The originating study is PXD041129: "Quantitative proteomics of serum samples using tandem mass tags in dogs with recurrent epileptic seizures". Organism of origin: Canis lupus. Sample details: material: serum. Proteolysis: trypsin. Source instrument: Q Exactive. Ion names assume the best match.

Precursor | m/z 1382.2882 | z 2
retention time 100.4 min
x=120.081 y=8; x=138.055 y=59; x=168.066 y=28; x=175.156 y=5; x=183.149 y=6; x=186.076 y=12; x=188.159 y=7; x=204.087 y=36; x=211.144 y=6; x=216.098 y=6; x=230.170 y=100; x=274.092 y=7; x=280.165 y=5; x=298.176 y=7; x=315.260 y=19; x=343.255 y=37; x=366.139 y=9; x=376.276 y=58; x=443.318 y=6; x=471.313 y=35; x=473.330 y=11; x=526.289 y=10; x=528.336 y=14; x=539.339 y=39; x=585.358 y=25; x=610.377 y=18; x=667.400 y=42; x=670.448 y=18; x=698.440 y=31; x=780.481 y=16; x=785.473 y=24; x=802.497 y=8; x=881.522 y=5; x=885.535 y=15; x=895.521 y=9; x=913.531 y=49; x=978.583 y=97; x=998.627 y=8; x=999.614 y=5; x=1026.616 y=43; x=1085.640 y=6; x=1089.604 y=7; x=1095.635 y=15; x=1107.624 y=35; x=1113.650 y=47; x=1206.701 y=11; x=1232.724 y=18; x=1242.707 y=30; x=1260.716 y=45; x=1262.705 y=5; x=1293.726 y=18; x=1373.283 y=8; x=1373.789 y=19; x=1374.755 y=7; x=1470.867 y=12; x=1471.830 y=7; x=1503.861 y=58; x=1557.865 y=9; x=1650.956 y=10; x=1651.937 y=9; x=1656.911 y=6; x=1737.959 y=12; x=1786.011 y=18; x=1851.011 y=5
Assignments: 376.276 -> y1+; 539.339 -> y2+; 610.377 -> y3+; 667.400 -> y4+; 780.481 -> y5+; 881.522 -> y6+; 978.583 -> y7+; 1107.624 -> y8+; 1206.701 -> y9+; 1293.726 -> y10+; 1503.861 -> y12+; 1737.959 -> y14+; 343.255 -> b1+; 471.313 -> b2+; 528.336 -> b3+; 585.358 -> b4+; 698.440 -> b5+; 785.473 -> b6+; 913.531 -> b7+; 1026.616 -> b8+; 1113.650 -> b9+; 1260.716 -> b10+; 1786.011 -> b15+; 895.521 -> b7-H2O+; 1095.635 -> b9-H2O+; 1242.707 -> b10-H2O+; 315.260 -> a1+; 443.318 -> a2+; 670.448 -> a5+; 885.535 -> a7+; 998.627 -> a8+; 1232.724 -> a10+; 1373.283 -> prec-H2O++; 1373.789 -> prec-NH3++; 183.149 -> internal-PL-CO; 211.144 -> internal-PL; 216.098 -> internal-SQ; 280.165 -> internal-PLS-H2O; 298.176 -> internal-PLS; 526.289 -> internal-PLSVE; 120.081 -> Imm-F; 230.170 -> cleaved tag
Likeliest peptide: [TMT6plex]-LQGGLSQLSFPLSVEPTLGAYK[TMT6plex]
Probability: 0.99
Runners-up: none close
Monoisotopic mass: 2762.5624 Da
Explained intensity: 80%
Observed mass: 2762.562 Da
Order not shown by the fragments: P11-L12